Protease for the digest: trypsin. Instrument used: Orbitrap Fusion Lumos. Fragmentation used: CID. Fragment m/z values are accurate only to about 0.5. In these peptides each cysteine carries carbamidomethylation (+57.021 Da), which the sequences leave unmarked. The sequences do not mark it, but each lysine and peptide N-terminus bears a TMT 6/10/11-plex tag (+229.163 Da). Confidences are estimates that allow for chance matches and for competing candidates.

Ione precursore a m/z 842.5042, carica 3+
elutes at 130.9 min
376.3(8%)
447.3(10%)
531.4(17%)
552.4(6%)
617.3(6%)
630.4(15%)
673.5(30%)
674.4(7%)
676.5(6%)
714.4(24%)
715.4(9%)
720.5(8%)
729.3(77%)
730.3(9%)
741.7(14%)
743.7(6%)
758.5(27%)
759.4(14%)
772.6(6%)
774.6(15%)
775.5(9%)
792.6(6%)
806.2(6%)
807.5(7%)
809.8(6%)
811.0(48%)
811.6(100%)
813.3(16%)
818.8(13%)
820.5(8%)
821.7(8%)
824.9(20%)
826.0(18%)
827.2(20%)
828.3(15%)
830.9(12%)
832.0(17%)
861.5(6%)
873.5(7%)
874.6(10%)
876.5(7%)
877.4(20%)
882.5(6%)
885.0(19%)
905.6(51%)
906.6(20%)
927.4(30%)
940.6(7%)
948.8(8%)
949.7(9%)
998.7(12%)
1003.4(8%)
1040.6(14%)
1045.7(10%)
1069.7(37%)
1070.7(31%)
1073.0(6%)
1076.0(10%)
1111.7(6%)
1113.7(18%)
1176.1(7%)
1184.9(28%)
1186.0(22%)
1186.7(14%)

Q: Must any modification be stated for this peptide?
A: None.

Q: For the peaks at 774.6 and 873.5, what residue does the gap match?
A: The gap is 98.9, which matches valine (V), residue mass 99.1.

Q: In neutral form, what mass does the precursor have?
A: First m/z − 1.00728, then × 3: 2524.491 Da.

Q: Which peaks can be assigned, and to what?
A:
376.3 y1
447.3 y2
531.4 b3
630.4 b4
673.5 y4
674.4 y4 isotope
714.4 y9²⁺
729.3 b9²⁺
758.5 b5
759.4 b5 isotope
774.6 y5
775.5 y5 isotope
811.0 y11²⁺
827.2 b11²⁺
873.5 y6
885.0 y12²⁺
905.6 b6
906.6 b6 isotope
927.4 b13²⁺
948.8 y13²⁺
1069.7 y8
1070.7 y8 isotope
1076.0 b16²⁺

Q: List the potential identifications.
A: ATEVQFPPKPVVTPEAK
Est. probability: 99%

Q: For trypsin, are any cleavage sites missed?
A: The peptide contains none.

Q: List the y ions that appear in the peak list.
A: y1, y2, y4, y5, y6, y8, y9, y11, y12 and y13.

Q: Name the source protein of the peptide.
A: Serine/threonine-protein kinase tousled-like 2 (TLK2, Q86UE8), residues 699 to 715.

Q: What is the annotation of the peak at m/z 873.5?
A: That's y6 at m/z 873.5, in other words the last 6 residues (VTPEAK), charge 1+.